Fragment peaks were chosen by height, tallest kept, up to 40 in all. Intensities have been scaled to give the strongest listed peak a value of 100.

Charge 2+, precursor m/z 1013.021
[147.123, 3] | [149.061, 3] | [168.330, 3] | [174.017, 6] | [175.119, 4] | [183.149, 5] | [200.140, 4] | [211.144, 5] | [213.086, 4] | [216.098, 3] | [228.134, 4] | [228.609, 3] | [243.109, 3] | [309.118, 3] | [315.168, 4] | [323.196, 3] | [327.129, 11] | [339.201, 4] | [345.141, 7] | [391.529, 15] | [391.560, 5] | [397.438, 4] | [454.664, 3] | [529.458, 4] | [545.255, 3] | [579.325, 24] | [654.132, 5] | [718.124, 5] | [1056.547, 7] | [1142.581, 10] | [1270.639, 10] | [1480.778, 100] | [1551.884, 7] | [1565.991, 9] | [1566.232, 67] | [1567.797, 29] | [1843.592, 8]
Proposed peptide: ETNLSPIQSTLFDFSGIR 0.90
Monoisotopic mass: 2024.0215 Da
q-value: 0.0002
Protein match: NCK-associated protein 1 (A0A3Q0KBH0)
Location: 491-508
Organism: Schistosoma mansoni
Observed mass: 2024.027 Da
Peak assignments: y1 (175.119), int. PI-CO (183.149), int. NL-CO (200.140), int. PI (211.144), b2-H2O (213.086), int. TN (216.098), int. NL (228.134), int. NLS (315.168), b3-H2O (327.129), int. PIQ (339.201), b3 (345.141), b5 (545.255), y5 (579.325), y10 (1142.581), y11 (1270.639), y13 (1480.778), y14 (1567.797)

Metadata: organism=Schistosoma mansoni. The sample: material: esophageal fragment; time: adult, 45 days after mouse infection. Enzyme used for proteolysis: trypsin.